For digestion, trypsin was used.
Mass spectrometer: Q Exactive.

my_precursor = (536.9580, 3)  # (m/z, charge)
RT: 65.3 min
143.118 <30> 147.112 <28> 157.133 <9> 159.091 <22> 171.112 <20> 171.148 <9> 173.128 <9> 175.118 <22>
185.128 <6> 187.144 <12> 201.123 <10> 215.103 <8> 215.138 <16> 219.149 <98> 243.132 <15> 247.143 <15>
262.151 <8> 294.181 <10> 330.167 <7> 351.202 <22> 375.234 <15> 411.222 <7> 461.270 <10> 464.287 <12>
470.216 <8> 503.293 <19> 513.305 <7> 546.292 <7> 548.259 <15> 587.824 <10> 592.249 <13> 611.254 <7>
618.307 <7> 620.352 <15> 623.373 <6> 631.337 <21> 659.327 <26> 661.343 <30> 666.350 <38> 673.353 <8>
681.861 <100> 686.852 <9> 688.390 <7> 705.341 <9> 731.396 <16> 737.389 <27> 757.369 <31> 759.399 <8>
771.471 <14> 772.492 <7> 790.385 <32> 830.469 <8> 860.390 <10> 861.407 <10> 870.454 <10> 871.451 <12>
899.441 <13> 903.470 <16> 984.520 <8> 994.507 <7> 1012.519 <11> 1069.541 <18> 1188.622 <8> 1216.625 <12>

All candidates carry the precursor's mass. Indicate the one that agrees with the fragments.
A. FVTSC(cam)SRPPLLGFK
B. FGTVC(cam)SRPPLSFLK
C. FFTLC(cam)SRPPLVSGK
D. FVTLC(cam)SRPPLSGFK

Answer: A
Ion matches (b and y): 10 for A, 2 for B, 2 for C and 8 for D.

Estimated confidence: 0.99
Assigned peaks:
m/z 147.112: y1
m/z 219.149: a2
m/z 247.143: b2
m/z 294.181: y2
m/z 351.202: y3
m/z 464.287: y4
m/z 587.824: y10²⁺
m/z 631.337: y11²⁺
m/z 673.353: y12-NH3²⁺
m/z 681.861: y12²⁺
m/z 731.396: y13²⁺
m/z 771.471: y7
Looks chimeric with: KLEAAEDIAYQLSR, charge 3, m/z 536.28; its peaks: y1 175.118, y2 262.151, y3 375.234, y4 503.293, b5 513.305, y6 737.389, b7 757.369, b8 870.454